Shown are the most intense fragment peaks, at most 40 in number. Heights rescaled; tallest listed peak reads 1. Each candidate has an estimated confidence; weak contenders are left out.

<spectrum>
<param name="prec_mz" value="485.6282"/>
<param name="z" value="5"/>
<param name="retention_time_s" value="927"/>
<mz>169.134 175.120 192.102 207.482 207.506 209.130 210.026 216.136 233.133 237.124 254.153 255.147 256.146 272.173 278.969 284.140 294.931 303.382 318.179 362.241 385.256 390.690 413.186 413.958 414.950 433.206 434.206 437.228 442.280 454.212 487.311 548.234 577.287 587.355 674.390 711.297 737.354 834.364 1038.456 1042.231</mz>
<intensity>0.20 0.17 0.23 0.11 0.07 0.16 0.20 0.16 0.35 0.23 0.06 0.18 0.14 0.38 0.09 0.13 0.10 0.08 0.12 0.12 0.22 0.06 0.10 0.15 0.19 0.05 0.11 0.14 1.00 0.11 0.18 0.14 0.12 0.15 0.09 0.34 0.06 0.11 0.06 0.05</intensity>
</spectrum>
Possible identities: {"GTYTGETSKGEFKDWDEMSKK": "60%"}
Precursor neutral mass: 2423.105 Da
Marked peaks: y3 at 362.241; b9-H2O++ at 454.212; y6 at 737.354; y8 at 1038.456

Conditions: enzyme=trypsin. Instrument: Q Exactive HF (fragmentation by HCD).